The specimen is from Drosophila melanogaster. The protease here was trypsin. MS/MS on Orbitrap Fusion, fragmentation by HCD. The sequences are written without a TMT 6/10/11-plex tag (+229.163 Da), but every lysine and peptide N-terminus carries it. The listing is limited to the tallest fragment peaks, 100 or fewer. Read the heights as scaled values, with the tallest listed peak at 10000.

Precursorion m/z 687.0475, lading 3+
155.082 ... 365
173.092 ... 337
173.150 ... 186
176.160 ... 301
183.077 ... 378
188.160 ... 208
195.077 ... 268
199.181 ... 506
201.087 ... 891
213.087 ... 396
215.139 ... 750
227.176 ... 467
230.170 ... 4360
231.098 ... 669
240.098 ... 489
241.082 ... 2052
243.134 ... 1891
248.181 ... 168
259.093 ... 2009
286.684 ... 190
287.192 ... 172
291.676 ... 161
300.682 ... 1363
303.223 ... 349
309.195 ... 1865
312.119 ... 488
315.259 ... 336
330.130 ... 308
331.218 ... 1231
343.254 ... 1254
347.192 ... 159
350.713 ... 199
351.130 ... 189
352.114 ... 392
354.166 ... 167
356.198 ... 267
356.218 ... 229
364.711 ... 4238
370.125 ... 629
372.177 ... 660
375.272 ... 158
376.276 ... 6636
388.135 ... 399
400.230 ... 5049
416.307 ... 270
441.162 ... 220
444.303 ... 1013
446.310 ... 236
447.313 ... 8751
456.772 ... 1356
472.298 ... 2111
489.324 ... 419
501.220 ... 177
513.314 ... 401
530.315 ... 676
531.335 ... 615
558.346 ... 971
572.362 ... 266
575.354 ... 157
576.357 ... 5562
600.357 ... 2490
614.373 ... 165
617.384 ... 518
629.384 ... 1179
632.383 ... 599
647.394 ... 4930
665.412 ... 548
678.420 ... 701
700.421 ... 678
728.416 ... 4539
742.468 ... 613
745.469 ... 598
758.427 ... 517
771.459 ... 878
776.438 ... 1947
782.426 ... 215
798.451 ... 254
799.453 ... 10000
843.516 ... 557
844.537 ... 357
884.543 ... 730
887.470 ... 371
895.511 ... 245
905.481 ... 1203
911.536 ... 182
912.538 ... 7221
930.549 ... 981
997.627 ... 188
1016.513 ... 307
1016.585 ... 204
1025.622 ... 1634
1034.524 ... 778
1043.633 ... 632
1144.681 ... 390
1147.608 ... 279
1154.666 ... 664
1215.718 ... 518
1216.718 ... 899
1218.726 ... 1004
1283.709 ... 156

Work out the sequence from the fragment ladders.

With a charge of 3+, the precursor at m/z 687.0475 amounts to 2058.121 Da as a neutral molecule.

With water plus a proton (19.018) as the starting point, the y ladder from the C-terminus reads:
y1 376.276: +357.258 = K(+229.16)
y2 447.313: +71.037 = A
y3 576.357: +129.044 = E
y4 647.394: +71.037 = A
y5 776.438: +129.044 = E
y6 905.481: +129.043 = E
y7 1034.524: +129.043 = E
y8 1147.608: +113.084 = L/I
From the final y ion to the whole peptide (MH+): 911.52 = residues left unassigned

b series, N-terminal end first, starting from the mass of a proton (1.007):
b1 343.254: +342.247 = L/I with the terminal +229.16
b2 472.298: +129.044 = E
b3 600.357: +128.059 = Q
b4 728.416: +128.059 = Q
b5 799.453: +71.037 = A
b6 912.538: +113.085 = L/I
b7 1025.622: +113.084 = L/I
b8 1154.666: +129.044 = E
b9 1283.709: +129.043 = E

The matching peptide is LEQQALLEEEAEAK; 2058.125 Da is its calculated mass. Telling L from I takes more than these masses.

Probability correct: 99%
Annotated peaks: 376.276 (y1), 447.313 (y2), 576.357 (y3), 647.394 (y4), 776.438 (y5), 905.481 (y6), 1034.524 (y7), 1147.608 (y8), 343.254 (b1), 472.298 (b2), 600.357 (b3), 728.416 (b4), 799.453 (b5), 912.538 (b6), 1025.622 (b7), 1154.666 (b8), 1283.709 (b9), 558.346 (y3-H2O), 629.384 (y4-H2O), 758.427 (y5-H2O), 887.470 (y6-H2O), 1016.513 (y7-H2O), 782.426 (b5-NH3), 895.511 (b6-NH3), 315.259 (a1), 444.303 (a2), 572.362 (a3), 700.421 (a4), 771.459 (a5), 884.543 (a6), 997.627 (a7), 173.092 (EA-CO internal), 183.077 (EA-H2O internal), 199.181 (LL-CO internal), 201.087 (EA internal), 215.139 (LE-CO internal), 227.176 (LL internal), 231.098 (EE-CO internal), 241.082 (EE-H2O internal), 243.134 (LE internal), 259.093 (EE internal), 312.119 (EEA-H2O internal), 330.130 (EEA internal), 354.166 (LEE-H2O internal), 356.218 (LLE internal), 370.125 (EEE-H2O internal), 372.177 (LEE internal), 388.135 (EEE internal), 501.220 (LEEE internal), 230.170 (intact tag)